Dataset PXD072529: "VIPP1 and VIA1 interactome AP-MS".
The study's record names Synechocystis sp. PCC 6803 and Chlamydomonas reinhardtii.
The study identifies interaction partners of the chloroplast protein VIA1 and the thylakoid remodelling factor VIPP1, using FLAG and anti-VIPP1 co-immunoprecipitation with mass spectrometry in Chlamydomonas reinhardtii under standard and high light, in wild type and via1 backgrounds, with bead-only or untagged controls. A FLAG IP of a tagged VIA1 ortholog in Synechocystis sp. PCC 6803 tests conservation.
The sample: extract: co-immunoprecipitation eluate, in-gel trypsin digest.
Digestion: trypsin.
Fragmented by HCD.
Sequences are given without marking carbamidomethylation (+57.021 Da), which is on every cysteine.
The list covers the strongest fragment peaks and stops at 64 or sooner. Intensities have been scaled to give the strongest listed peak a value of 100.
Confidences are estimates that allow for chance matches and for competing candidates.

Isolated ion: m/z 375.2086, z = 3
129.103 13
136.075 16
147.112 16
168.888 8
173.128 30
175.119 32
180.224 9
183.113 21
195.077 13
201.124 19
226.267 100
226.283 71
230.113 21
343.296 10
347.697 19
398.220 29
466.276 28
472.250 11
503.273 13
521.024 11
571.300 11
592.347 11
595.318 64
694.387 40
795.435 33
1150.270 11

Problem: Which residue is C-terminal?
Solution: R = arginine.

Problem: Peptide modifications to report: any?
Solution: None to report.

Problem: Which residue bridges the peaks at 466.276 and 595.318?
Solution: Gap 129.042: glutamate (E), residue mass 129.043.

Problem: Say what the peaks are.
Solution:
y_4	595.32
y_5	694.39
y_6	795.44
y_1	175.12
internal-VT-CO	173.13
y_6++	398.22
y_3	466.28
internal-VT-H2O	183.11
b_2	230.11
internal-VT	201.12
y_5++	347.70
Imm-Y	136.08
y_8-NH3++	503.27

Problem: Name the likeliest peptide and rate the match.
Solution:
1. TQVTVEYKR [firm, 99%]

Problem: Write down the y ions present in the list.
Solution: y1, y3, y4, y5 and y6.

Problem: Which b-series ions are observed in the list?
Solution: b2.

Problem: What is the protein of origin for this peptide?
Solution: S-adenosylmethionine synthase (METM, A8HYU5, Chlamydomonas reinhardtii), residues 173 to 181.